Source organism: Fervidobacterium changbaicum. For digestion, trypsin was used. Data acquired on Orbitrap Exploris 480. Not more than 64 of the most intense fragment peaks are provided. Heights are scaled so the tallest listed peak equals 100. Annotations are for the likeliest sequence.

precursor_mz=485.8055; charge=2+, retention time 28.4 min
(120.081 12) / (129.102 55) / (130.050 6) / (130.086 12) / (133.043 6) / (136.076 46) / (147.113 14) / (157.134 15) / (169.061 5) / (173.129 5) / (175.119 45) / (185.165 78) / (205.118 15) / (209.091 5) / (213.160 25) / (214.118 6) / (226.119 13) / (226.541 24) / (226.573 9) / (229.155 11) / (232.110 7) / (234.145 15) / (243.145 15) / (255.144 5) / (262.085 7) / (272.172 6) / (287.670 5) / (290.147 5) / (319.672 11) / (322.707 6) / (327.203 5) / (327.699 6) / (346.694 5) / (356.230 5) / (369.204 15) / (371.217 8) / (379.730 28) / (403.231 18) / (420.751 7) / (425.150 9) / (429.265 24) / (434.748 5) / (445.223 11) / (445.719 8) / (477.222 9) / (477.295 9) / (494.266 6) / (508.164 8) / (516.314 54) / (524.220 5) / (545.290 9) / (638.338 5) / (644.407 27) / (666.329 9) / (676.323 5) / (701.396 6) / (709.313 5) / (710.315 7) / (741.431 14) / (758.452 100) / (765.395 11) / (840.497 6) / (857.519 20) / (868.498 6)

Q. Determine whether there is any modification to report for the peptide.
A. Nope.

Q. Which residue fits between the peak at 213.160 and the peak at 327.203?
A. Gap of 114.043 observed, consistent with residue mass 114.043 for asparagine (N).

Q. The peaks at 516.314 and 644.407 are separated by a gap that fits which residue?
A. gap=128.093; residue=lysine (K); residue mass=128.095

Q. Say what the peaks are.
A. 175.12 -> y1+, 290.15 -> y2+, 403.23 -> y3+, 516.31 -> y4+, 644.41 -> y5+, 322.71 -> y5++, 758.45 -> y6+, 379.73 -> y6++, 857.52 -> y7+, 429.27 -> y7++, 213.16 -> b2+, 327.20 -> b3+, 741.43 -> y6-NH3+, 371.22 -> y6-NH3++, 840.50 -> y7-NH3+, 420.75 -> y7-NH3++, 185.17 -> a2+, 477.30 -> parent-NH3++, 214.12 -> VN internal, 243.15 -> NK internal, 356.23 -> NKL internal

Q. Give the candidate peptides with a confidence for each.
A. IVNKLLDR (0.99)

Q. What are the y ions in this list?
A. y1, y2, y3, y4, y5, y6 and y7.

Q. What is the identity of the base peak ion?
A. The identity of the m/z 758.452 peak is y6+: the last 6 residues (NKLLDR), charge 1+.